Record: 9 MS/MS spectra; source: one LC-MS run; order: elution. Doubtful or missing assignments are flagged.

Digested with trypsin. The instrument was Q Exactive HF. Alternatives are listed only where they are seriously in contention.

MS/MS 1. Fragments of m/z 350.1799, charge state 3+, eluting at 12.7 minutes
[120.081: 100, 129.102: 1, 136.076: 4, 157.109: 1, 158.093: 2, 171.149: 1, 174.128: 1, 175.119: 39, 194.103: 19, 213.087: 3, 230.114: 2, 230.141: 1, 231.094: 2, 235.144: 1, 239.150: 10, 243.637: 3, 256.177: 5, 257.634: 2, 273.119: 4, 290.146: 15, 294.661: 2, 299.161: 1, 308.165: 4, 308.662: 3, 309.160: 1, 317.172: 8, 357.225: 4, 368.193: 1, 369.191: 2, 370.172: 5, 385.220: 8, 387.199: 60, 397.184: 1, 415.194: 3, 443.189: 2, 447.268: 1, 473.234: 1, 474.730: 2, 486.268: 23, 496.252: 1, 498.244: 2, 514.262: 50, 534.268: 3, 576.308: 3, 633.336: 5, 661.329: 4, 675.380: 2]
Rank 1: VREEFPDR selected as M+1 99%
Matched intensity: 89%
Fragment assignments: y1 (175.119) | y2 (290.146) | y3 (387.199) | y3++ (194.103) | y4 (534.268) | y7++ (474.730) | b2 (256.177) | b3 (385.220) | b4 (514.262) | b4++ (257.634) | b5 (661.329) | y1-H2O (157.109) | y1-NH3 (158.093) | y2-NH3 (273.119) | y3-H2O (369.191) | y3-NH3 (370.172) | b2-NH3 (239.150) | b2-NH3++ (120.081) | b3-NH3 (368.193) | b4-H2O (496.252) | a3 (357.225) | a4 (486.268) | a5 (633.336) | internal PD (213.087) | internal REE-H2O (397.184) | internal REE (415.194)

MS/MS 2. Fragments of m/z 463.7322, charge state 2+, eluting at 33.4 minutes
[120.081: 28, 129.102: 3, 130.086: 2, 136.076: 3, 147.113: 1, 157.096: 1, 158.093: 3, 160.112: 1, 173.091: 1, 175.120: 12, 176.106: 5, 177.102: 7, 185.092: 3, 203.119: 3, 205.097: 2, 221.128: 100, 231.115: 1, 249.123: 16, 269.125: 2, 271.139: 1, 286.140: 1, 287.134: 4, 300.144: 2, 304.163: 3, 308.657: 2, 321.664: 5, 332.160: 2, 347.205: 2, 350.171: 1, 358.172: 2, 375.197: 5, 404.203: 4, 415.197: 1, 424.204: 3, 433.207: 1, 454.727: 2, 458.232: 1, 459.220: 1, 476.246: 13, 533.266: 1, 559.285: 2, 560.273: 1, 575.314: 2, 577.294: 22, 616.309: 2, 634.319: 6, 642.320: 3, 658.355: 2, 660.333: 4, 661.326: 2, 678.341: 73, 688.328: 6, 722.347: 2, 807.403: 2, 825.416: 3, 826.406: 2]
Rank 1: TFTTTAER 99%
Matched intensity: 81%; Termini: one end was not made by the enzyme
Fragment assignments: y1 (175.120) | y2 (304.163) | y3 (375.197) | y4 (476.246) | y5 (577.294) | y6 (678.341) | y7 (825.416) | b2 (249.123) | b3 (350.171) | y1-NH3 (158.093) | y2-NH3 (287.134) | y3-NH3 (358.172) | y4-H2O (458.232) | y4-NH3 (459.220) | y5-H2O (559.285) | y5-NH3 (560.273) | y6-H2O (660.333) | y7-H2O (807.403) | y7-H2O++ (404.203) | b2-H2O (231.115) | b3-H2O (332.160) | b4-H2O (433.207) | a2 (221.128) | precursor-H2O++ (454.727) | internal TA (173.091) | immonium F (120.081)

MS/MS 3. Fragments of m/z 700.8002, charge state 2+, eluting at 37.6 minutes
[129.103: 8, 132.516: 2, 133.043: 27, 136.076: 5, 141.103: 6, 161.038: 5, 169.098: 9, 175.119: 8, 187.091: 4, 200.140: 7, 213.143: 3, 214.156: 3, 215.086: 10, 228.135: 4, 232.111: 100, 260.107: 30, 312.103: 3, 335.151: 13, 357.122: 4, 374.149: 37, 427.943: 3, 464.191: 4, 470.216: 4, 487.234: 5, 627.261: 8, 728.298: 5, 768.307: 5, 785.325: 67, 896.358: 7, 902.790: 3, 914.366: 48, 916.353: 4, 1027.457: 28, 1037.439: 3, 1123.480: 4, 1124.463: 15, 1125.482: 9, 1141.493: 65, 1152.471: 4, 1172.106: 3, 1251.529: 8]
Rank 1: none found

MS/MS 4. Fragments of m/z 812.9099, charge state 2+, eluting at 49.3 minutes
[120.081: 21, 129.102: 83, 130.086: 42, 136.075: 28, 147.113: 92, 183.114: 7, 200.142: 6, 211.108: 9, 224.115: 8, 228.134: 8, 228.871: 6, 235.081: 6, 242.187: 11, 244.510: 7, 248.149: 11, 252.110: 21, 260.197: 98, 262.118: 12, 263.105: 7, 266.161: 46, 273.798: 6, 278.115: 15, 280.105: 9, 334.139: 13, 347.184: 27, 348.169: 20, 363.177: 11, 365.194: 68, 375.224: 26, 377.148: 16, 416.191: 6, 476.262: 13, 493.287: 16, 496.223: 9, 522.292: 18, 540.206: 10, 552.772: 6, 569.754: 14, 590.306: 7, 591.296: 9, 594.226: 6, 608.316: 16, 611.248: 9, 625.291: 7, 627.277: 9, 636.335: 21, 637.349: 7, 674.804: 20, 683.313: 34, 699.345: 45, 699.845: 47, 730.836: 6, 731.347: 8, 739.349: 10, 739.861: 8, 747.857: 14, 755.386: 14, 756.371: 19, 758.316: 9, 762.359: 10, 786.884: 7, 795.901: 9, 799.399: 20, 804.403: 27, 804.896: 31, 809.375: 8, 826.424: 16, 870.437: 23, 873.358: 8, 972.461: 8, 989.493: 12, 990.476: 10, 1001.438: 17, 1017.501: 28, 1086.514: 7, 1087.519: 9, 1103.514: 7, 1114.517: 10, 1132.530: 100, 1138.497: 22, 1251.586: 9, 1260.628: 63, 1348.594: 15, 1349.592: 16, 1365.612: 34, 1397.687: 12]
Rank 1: VQHKPTKDYYAM[Oxidation]K 45%
Fragment assignments: y1 (147.113) | y9 (1132.530) | y11 (1397.687) | y11++ (699.345) | b2 (228.134) | b3 (365.194) | b4 (493.287) | b10 (1260.628) | b12++ (739.861) | y1-H2O (129.102) | y1-NH3 (130.086) | y7-CH4SO (870.437) | y9-H2O (1114.517) | b2-NH3 (211.108) | b3-H2O (347.184) | b3-NH3 (348.169) | b4-NH3 (476.262) | b12-NH3++ (731.347) | a2 (200.142) | precursor-NH3++ (804.403) | immonium Y (136.075) | y11++ iso1 (699.845)

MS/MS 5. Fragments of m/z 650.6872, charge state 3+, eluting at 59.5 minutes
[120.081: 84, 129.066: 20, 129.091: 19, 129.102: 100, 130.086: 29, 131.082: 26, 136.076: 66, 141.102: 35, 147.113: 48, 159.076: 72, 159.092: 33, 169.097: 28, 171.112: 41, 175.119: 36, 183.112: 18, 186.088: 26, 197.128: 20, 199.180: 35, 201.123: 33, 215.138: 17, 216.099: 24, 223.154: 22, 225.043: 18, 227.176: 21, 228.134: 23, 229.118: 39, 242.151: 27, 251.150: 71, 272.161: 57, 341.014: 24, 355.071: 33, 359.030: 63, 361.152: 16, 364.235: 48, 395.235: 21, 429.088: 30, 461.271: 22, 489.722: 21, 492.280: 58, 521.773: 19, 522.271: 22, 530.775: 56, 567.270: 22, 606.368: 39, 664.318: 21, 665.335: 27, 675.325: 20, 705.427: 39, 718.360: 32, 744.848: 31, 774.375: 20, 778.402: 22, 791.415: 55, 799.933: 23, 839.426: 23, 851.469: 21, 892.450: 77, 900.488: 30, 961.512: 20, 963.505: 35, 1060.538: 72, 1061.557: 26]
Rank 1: LHVIE[Methyl]VGQPATGNQPFTK 45%
Fragment assignments: y1 (147.113) | y3 (395.235) | y4 (492.280) | y7 (791.415) | y8 (892.450) | y9 (963.505) | y10 (1060.538) | y10++ (530.775) | b2 (251.150) | b5 (606.368) | b6 (705.427) | b15++ (778.402) | y1-H2O (129.102) | y1-NH3 (130.086) | y7-NH3 (774.375) | y10-H2O++ (521.773) | y10-NH3++ (522.271) | a2 (223.154) | immonium F (120.081)

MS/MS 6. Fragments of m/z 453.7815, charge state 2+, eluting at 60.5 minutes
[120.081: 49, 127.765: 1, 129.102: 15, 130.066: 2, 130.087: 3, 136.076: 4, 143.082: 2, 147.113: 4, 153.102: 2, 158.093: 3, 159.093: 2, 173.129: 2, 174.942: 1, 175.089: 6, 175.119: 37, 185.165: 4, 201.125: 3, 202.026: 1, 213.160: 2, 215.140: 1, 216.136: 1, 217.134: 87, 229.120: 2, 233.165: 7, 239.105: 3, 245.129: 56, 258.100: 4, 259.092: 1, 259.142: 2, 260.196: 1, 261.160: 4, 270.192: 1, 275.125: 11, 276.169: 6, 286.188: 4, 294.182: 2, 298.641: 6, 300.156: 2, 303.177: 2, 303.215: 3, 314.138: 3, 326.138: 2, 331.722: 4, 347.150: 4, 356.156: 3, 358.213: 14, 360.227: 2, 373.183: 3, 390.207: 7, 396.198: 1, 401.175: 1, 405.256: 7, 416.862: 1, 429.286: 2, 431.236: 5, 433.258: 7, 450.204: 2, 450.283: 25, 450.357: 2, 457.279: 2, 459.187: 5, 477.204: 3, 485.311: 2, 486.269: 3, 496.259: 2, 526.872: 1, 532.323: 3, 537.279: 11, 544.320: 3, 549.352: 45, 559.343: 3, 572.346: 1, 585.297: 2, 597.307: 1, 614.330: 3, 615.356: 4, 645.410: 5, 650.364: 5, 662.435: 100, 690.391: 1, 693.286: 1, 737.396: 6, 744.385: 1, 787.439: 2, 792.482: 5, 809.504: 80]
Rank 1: PFLVFKR 99%
Matched intensity: 76%; Termini: one end was not made by the enzyme
Fragment assignments: y1 (175.119) | y2 (303.215) | y3 (450.283) | y4 (549.352) | y5 (662.435) | y5++ (331.722) | y6 (809.504) | y6++ (405.256) | b2 (245.129) | b3 (358.213) | b4 (457.279) | y1-NH3 (158.093) | y2-NH3 (286.188) | y3-NH3 (433.258) | y4-NH3 (532.323) | y5-NH3 (645.410) | y6-NH3 (792.482) | a2 (217.134) | a4 (429.286) | internal LV-CO (185.165) | internal LV (213.160) | internal FL-CO (233.165) | internal FL (261.160) | internal FK (276.169) | internal FLV (360.227) | immonium F (120.081)

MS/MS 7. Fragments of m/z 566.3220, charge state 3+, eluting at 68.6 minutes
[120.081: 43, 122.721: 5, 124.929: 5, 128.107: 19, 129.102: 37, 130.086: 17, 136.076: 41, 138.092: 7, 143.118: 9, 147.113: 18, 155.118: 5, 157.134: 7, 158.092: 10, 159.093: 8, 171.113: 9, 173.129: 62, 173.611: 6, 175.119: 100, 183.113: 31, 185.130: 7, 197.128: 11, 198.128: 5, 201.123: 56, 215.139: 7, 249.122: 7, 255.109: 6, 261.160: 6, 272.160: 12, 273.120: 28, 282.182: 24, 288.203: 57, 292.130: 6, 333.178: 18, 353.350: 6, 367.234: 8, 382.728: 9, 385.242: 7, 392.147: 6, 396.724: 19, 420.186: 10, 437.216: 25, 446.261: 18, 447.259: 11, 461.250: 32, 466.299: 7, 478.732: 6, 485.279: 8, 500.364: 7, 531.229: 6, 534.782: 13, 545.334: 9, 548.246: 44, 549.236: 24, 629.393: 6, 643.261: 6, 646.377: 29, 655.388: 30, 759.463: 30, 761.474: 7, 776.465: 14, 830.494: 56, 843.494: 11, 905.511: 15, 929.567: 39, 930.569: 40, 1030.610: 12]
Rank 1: no confident match

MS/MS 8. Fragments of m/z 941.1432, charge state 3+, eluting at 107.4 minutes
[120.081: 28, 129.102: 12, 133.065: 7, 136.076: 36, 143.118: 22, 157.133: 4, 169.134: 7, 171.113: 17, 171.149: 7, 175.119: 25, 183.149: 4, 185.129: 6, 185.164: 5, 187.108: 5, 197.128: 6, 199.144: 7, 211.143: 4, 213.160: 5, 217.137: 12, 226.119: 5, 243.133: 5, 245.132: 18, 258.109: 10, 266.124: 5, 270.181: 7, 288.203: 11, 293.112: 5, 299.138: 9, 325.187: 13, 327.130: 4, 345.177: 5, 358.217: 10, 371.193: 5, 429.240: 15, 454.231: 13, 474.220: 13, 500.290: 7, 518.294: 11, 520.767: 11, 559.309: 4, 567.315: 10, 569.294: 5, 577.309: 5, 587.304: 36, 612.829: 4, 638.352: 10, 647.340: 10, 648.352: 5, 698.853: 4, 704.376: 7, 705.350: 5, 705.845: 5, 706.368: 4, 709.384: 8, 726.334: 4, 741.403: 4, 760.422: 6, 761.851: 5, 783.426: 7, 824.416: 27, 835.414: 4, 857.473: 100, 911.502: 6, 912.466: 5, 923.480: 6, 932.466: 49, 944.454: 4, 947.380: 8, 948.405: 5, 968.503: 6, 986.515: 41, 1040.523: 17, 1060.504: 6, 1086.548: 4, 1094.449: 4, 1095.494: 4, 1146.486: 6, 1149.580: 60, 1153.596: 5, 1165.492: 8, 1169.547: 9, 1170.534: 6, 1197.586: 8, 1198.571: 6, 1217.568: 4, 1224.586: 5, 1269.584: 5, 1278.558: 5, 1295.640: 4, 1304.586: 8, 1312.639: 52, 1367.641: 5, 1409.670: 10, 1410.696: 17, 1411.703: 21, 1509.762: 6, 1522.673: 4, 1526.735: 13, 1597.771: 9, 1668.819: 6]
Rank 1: unknown

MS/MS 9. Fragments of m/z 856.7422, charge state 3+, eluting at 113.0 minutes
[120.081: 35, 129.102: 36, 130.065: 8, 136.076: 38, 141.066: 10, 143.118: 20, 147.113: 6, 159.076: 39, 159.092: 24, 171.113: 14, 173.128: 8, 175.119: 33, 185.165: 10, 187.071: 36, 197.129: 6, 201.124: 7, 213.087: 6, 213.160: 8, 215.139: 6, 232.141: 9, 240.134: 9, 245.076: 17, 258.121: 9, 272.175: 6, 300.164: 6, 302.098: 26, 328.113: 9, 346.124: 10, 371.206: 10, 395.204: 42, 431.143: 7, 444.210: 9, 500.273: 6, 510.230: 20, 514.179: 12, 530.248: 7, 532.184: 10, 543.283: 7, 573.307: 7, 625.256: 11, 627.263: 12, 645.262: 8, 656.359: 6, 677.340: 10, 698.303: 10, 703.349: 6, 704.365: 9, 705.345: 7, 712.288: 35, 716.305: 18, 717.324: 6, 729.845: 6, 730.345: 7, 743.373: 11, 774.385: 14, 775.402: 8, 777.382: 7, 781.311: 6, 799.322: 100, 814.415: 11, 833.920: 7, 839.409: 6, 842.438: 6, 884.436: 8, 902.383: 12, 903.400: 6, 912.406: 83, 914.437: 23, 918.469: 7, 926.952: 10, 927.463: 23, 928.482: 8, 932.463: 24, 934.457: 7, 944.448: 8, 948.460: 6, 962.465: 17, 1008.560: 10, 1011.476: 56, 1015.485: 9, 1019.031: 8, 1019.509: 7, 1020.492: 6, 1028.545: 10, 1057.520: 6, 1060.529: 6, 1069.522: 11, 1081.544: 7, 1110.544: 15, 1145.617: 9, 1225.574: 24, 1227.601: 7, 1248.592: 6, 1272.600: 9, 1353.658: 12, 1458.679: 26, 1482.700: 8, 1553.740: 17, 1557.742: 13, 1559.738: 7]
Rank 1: unknown